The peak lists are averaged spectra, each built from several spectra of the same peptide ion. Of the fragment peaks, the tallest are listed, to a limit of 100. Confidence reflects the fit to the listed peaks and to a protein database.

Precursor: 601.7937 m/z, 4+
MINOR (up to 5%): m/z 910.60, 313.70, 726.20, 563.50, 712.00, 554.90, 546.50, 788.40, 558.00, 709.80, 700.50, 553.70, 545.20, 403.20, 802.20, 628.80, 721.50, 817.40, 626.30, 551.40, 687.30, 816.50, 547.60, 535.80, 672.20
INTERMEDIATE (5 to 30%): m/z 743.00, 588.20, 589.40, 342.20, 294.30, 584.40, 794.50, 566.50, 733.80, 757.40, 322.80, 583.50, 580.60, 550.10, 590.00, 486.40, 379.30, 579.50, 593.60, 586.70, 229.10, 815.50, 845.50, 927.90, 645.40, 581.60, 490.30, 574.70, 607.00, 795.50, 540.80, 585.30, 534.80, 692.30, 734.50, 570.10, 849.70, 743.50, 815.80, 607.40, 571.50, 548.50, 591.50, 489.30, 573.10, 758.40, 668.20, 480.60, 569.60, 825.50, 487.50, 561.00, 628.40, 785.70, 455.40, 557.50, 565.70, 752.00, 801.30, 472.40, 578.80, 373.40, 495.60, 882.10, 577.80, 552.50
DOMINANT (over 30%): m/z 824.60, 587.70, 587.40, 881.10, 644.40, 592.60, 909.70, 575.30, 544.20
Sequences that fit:
#1 KPSEEEASHFIQTYLGPSNNR (confidence 99%)
Share of listed intensity explained: 37%
Bonds covered: 9 of 20
Source protein: Deadenylation-dependent mRNA-decapping factor pdc2 (pdc2, O42958)
Residues: 355-375
Fragment ions:
y5^2: 294.30
y6^2: 322.80
y7^2: 379.30
y3: 403.20
y4: 490.30
b5: 571.50
y10^2: 575.30
y5: 587.40
y6: 644.40
y6 isotope: 645.40
b12^2 or y18-H2O^3: 692.30
b6: 700.50
b13^2: 743.00
y7: 757.40
y7 isotope: 758.40
b14^2: 824.60
b15^2: 881.10
b16^2: 909.70

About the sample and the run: The specimen is from Schizosaccharomyces pombe. Method used for fragmentation: CID. MS2 resolution: low (0.5 m/z tolerance).